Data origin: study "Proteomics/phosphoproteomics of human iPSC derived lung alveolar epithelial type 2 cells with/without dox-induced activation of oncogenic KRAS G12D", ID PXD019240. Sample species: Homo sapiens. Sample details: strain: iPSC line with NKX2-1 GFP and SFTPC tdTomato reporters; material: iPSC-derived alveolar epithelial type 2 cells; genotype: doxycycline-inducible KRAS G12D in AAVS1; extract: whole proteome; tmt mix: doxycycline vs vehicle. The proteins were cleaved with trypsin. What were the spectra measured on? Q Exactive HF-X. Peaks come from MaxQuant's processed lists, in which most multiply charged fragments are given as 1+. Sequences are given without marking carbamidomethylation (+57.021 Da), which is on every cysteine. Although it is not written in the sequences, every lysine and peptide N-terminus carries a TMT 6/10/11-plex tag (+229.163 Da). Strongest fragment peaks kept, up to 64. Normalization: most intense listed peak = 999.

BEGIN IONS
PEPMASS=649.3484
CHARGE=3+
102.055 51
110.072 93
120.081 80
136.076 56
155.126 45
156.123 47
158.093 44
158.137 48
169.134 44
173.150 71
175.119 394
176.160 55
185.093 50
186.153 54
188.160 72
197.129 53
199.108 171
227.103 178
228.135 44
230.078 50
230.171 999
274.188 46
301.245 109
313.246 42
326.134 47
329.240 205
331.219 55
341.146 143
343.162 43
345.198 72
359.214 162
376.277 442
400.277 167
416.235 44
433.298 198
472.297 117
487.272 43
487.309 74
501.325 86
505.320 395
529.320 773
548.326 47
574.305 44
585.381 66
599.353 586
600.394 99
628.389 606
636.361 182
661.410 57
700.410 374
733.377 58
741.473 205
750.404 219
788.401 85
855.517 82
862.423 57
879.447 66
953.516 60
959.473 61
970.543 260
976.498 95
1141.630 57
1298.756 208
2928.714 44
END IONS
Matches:
1. VAEVLNDPENMEK - 0.99
Modifications: only the fixed ones
Calculated monoisotopic mass: 1945.0232 Da
Matched intensity: 62%
Bonds covered: 12 of 12
Measured neutral mass: 1945.023 Da
Order not fixed by the main ion series: none
Identified fragments: 376.277 y1, 505.320 y2, 636.361 y3, 750.404 y4, 879.447 y5, 976.498 y6, 329.240 b1, 400.277 b2, 529.320 b3, 628.389 b4, 741.473 b5, 855.517 b6, 970.543 b7, 487.309 y2-18, 733.377 y4-17, 862.423 y5-17, 959.473 y6-17, 953.516 b7-17, 301.245 a1, 501.325 a3, 600.394 a4, 199.108 int(PE-28), 227.103 int(PE), 228.135 int(LN), 230.078 int(ND), 341.146 int(PEN), 343.162 int(LND), 102.055 imm. E, 230.171 tag ion